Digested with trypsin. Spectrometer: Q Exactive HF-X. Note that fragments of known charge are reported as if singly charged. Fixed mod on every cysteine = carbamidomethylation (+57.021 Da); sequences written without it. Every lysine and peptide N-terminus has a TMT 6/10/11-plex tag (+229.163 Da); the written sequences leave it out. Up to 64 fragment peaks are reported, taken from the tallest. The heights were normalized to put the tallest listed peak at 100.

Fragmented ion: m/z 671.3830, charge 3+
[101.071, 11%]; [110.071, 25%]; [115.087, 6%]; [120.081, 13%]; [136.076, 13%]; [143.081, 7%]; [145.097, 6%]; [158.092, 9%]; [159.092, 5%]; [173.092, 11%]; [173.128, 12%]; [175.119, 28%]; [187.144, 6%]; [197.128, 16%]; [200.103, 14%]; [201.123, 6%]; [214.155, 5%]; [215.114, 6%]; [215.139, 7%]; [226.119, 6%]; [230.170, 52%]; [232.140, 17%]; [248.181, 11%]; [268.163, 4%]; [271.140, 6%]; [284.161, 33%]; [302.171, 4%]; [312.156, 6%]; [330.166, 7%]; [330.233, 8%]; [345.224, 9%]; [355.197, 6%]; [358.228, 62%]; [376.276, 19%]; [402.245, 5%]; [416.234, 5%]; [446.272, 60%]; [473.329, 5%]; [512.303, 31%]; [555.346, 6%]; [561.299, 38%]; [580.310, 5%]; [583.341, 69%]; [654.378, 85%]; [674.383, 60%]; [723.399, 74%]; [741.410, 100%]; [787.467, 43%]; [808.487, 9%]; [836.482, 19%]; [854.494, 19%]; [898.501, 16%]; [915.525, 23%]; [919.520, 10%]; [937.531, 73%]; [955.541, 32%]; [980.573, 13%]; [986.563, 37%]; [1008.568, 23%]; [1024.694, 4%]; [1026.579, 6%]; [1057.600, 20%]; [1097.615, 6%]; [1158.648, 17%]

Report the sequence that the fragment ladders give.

The 3+ precursor at m/z 671.3830 corresponds to a neutral mass of 2011.127 Da.

Stepping through the y ions from the C-terminus, beginning from water plus a proton (19.018):
y1 175.119: +156.101 = R
y2 232.140: +57.021 = G
y3 345.224: +113.084 = L/I
y4 446.272: +101.048 = T
y5 561.299: +115.027 = D
y6 674.383: +113.084 = L/I
y7 787.467: +113.084 = L/I
y8 915.525: +128.058 = Q
y9 986.563: +71.038 = A
y10 1057.600: +71.037 = A
y11 1158.648: +101.048 = T
Beyond the last y ion, up to the whole peptide (MH+): 853.49 = unidentified residues

Series: b; read from: N-terminus; start: a proton (1.007):
b1 358.228: +357.221 = Q with the terminal +229.16
b3 512.303: +154.075 = a gap that could be G + P
b4 583.341: +71.038 = A
b5 654.378: +71.037 = A
b6 741.410: +87.032 = S
b7 854.494: +113.084 = L/I
b8 955.541: +101.047 = T
b9 1026.579: +71.038 = A
b10 1097.615: +71.036 = A

Putting the steps together: Q[gap 154.075]AASLTAAQLLDTLGR. This is not a full sequence. L is written for L/I.

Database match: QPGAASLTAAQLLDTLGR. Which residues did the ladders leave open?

- PG: calculated 154.074, observed 154.075
Its calculated mass is 2011.126 Da, and the precursor gives 2011.127.

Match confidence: 99%
Marked peaks: y_1 175.119, y_2 232.140, y_3 345.224, y_4 446.272, y_5 561.299, y_6 674.383, y_7 787.467, y_8 915.525, y_9 986.563, y_10 1057.600, y_11 1158.648, b_1 358.228, b_3 512.303, b_4 583.341, b_5 654.378, b_6 741.410, b_7 854.494, b_8 955.541, b_9 1026.579, b_10 1097.615, y_1-NH3 158.092, y_2-NH3 215.114, y_8-NH3 898.501, b_6-H2O 723.399, b_7-H2O 836.482, b_8-H2O 937.531, b_9-H2O 1008.568, a_1 330.233, a_4 555.346, internal AA-CO 115.087, internal AA 143.081, internal TA-CO 145.097, internal TA 173.092, internal SL-CO 173.128, internal LT-CO 187.144, internal LT-H2O 197.128, internal AQ 200.103, internal SL 201.123, internal LT 215.139, internal PGA 226.119, internal AAQ 271.140, internal SLT-H2O 284.161, internal SLT 302.171, internal LDT-H2O 312.156, internal LDT 330.166, imm(Q) 101.071, tag ion 230.170